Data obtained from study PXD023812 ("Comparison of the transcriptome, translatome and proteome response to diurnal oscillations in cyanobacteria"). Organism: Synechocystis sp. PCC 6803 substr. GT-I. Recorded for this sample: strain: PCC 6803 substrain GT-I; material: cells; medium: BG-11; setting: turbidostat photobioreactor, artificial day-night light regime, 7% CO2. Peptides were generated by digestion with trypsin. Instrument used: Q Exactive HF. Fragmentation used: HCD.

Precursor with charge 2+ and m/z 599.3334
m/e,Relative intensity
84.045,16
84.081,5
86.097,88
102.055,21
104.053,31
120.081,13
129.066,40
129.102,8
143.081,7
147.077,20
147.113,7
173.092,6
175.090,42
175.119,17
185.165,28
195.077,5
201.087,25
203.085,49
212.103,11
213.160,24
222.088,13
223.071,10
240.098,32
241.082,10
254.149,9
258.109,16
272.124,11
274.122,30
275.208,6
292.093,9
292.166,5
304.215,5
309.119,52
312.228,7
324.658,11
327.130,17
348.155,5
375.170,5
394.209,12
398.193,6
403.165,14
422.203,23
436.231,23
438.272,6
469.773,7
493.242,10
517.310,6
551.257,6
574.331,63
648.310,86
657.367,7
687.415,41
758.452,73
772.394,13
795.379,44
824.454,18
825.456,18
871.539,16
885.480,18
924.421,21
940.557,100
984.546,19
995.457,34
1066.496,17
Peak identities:
  175.119 y(1)
  574.331 y(5)
  758.452 y(7)
  871.539 y(8)
  212.103 b(2)
  327.130 b(3)
  195.077 b(2)-NH3
  309.119 b(3)-H2O
  422.203 b(4)-H2O
  272.124 internal SPS
  84.081 K-NH3 immonium
  86.097 L/I immonium
Putative peptide: NPDLLAKSPSR
Probability correct: 0.75
Next best: NPDLALKSPSR (0.25)
These differ by one swap of neighbours.
Probably mixed in: MAAEFPDNFR [z=2] - b(2) 203.085, b(3) 274.122, b(4) 403.165, y(3) 436.231, y(4) 551.257, y(5) 648.310, y(6) 795.379, y(7) 924.421, y(8) 995.457, y(9) 1066.496